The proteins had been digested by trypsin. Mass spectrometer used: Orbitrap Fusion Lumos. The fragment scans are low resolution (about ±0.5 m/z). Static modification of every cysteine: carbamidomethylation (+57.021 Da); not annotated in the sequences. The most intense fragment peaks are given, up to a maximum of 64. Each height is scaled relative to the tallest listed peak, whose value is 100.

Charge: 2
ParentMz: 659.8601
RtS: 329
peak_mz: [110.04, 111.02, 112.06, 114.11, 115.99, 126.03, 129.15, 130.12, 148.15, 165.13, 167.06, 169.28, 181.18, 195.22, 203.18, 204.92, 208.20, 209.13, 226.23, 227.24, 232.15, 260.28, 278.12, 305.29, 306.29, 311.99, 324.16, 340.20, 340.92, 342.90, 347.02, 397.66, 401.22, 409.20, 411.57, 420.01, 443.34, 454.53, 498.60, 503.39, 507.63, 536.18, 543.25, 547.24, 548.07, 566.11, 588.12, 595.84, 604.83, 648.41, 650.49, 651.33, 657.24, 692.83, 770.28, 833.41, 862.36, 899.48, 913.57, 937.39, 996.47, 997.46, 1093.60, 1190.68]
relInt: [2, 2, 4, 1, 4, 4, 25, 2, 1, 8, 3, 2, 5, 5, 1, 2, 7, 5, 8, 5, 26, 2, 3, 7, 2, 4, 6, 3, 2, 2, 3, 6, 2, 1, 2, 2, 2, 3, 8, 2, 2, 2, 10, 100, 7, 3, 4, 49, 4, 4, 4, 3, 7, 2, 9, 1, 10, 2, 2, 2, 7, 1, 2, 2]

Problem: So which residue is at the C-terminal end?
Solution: Arginine, i.e. R.

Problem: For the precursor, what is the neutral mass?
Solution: Multiplying (m/z − 1.00728) by 2 gives a neutral mass of 1317.706 Da.

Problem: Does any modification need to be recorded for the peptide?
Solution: No, nothing to report.

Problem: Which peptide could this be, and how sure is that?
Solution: KPPPEINPVDGR
Chance of being right: 99%

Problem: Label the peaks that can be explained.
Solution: 232.15 = y2 | 347.02 = y3 | 543.25 = y5 | 657.24 = y6 | 770.28 = y7 | 899.48 = y8 | 996.47 = y9 | 498.60 = y9(2+) | 1093.60 = y10 | 547.24 = y10(2+) | 1190.68 = y11 | 595.84 = y11(2+) | 226.23 = b2 | 208.20 = b2-H2O | 305.29 = b3-H2O | 997.46 = y9 M+1

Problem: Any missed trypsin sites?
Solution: No.

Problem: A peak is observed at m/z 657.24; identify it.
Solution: m/z 657.24 is due to y6, that is, the last 6 residues (NPVDGR), charge 1+.

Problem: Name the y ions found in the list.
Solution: y2, y3, y5, y6, y7, y8, y9, y10 and y11.